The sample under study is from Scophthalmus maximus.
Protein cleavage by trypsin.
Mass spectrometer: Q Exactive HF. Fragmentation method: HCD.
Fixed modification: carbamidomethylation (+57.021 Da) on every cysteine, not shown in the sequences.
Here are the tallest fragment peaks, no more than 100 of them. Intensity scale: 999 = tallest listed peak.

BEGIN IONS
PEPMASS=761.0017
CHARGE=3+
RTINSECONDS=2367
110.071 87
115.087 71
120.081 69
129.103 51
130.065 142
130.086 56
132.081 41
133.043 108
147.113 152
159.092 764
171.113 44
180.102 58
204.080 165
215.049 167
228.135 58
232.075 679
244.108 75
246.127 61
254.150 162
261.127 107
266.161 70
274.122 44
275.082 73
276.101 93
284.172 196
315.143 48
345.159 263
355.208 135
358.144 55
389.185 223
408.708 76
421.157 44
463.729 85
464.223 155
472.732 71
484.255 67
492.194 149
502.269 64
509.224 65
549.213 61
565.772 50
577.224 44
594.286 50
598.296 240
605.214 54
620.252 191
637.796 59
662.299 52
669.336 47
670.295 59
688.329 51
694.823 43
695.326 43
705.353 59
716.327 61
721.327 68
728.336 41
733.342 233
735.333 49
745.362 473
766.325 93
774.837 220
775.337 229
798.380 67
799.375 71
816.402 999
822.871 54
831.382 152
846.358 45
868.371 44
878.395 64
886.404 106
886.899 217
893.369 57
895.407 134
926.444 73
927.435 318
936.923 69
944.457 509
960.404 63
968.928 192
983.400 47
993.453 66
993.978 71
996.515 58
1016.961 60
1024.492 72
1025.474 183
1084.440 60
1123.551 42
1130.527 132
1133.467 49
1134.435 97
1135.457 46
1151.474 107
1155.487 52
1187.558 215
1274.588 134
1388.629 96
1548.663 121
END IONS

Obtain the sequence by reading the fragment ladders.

Precursor at m/z 761.0017 and 3+, hence neutral mass 2279.983 Da.

Starting from water plus a proton (19.018), the y series reads from the C-terminus:
y1 147.113: +128.095 = K
y2 284.172: +137.059 = H
y3 355.208: +71.036 = A
y4 484.255: +129.047 = E
y5 598.296: +114.041 = N
y6 745.362: +147.066 = F
y7 816.402: +71.040 = A
y8 944.457: +128.055 = Q
y9 1130.527: +186.070 = W
y10 1187.558: +57.031 = G
y11 1274.588: +87.030 = S
y12 1388.629: +114.041 = N
y13 1548.663: +160.034 = C(+57.02)
What remains between the final y ion and the whole peptide (MH+)? 732.33 = an open gap

Here is the b series, read from the N-terminus and starting from a proton (1.007):
b2 232.075: +231.068 = possibly A + C(+57.02) (order not shown)
b3 345.159: +113.084 = L/I
b4 492.194: +147.035 = M(+15.99)
b5 620.252: +128.058 = Q
b6 733.342: +113.090 = L/I
b7 893.369: +160.027 = C(+57.02)
b 1151.474: +258.105 = maybe E + E

These singly charged ions give only part of the sequence: <gap 231.068>LM[+15.9949]QLCNSGWQAFNEAHK. L is written for L/I.

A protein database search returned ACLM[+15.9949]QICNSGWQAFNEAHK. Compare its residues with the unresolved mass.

231.068: AC[+57.0215], 231.068 by calculation
Total: 2279.987 Da calculated, 2279.983 Da from the precursor.

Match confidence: high
What each peak is: 110.071 imm. H, 120.081 imm. F, 129.103 y1-H2O, 130.086 y1-NH3, 133.043 imm. C(cam), 147.113 y1, 159.092 imm. W, 204.080 a2, 232.075 b2, 244.108 internal GW, 246.127 internal CL-CO, 261.127 internal LM[+15.9949], 266.161 y2-H2O, 274.122 internal CL, 275.082 internal CN, 276.101 internal M[+15.9949]Q, 284.172 y2, 315.143 internal WQ, 345.159 b3, 355.208 y3, 389.185 internal LM[+15.9949]Q, 408.708 y7++, 421.157 internal CLM[+15.9949], 463.729 y8-H2O++, 464.223 y8-NH3++, 472.732 y8++, 484.255 y4, 492.194 b4, 502.269 internal LM[+15.9949]QI, 549.213 internal CLM[+15.9949]Q, 565.772 y9++, 594.286 y10++, 598.296 y5, 620.252 b5, 637.796 y11++, 669.336 b6-CH4SO, 694.823 y12++, 695.326 y12++ iso1, 728.336 y6-NH3, 733.342 b6, 745.362 y6, 766.325 y13-NH3++, 774.837 y13++, 775.337 y13++ iso1, 798.380 y7-H2O, 799.375 y7-NH3, 816.402 y7, 822.871 y14-NH3++, 831.382 y14++, 886.404 y15-H2O++, 886.899 y15-NH3++, 893.369 b7, 895.407 y15++, 926.444 y8-H2O, 927.435 y8-NH3, 936.923 y16-CH4SO++, 944.457 y8, 960.404 y16-NH3++, 968.928 y16++, 1016.961 y17-NH3++, 1025.474 y17++, 1130.527 y9, 1133.467 b10-H2O, 1134.435 b10-NH3, 1151.474 b10, 1187.558 y10, 1274.588 y11, 1388.629 y12, 1548.663 y13